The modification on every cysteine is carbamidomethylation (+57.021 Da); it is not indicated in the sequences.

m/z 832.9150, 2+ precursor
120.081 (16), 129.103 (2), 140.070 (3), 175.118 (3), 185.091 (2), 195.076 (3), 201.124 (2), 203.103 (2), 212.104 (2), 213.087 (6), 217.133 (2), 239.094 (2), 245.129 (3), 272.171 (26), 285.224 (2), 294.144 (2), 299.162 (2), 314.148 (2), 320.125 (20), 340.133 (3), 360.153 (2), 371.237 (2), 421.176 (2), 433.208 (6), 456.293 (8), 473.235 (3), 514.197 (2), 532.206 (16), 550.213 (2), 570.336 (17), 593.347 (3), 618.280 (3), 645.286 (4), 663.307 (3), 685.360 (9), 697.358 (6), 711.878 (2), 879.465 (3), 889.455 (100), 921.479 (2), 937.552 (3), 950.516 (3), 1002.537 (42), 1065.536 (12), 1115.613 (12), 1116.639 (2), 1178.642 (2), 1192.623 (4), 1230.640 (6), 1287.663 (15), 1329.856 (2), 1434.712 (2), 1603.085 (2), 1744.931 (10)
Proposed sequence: ETFGDLIGFDQAVPR
Estimated confidence: high, 99%
Lower-ranked matches: none close
Mods: none
Monoisotopic mass: 1663.8206 Da
Precursor error: -3.1 ppm
Explained intensity: 75%
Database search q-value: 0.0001
Stretches of unproven order: E1-T2, G8-F9, Q11-A12
Ion assignments:
120.081 16 immonium F
129.103 2 ?
140.070 3 ?
175.118 3 y1
185.091 2 ?
195.076 3 ?
201.124 2 ?
203.103 2 a2
212.104 2 ?
213.087 6 b2-H2O
217.133 2 ?
239.094 2 ?
245.129 3 ?
272.171 26 y2
285.224 2 ?
294.144 2 ?
299.162 2 ?
314.148 2 ?
320.125 20 internal-FGD
340.133 3 ?
360.153 2 b3-H2O
371.237 2 y3
421.176 2 ?
433.208 6 internal-FGDL
456.293 8 ?
473.235 3 ?
514.197 2 ?
532.206 16 b5-H2O
550.213 2 b5
570.336 17 y5
593.347 3 ?
618.280 3 ?
645.286 4 b6-H2O
663.307 3 b6
685.360 9 y6
697.358 6 ?
711.878 2 ?
879.465 3 ?
889.455 100 y8
921.479 2 ?
937.552 3 ?
950.516 3 ?
1002.537 42 y9
1065.536 12 ?
1115.613 12 y10
1116.639 2 ?
1178.642 2 ?
1192.623 4 ?
1230.640 6 y11
1287.663 15 y12
1329.856 2 ?
1434.712 2 y13
1603.085 2 ?
1744.931 10 ?

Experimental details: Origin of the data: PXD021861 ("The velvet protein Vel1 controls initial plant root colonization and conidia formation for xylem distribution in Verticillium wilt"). organism=Verticillium dahliae JR2. Recorded for this sample: strain: JR2; material: mycelium; medium: potato dextrose medium; time: 72 h growth; extract: GFP-Trap affinity pull-down. enzyme=trypsin. Measurements were performed with Q Exactive HF as the instrument. Fragment peaks have been charge-reduced to 1+ wherever their charge could be determined.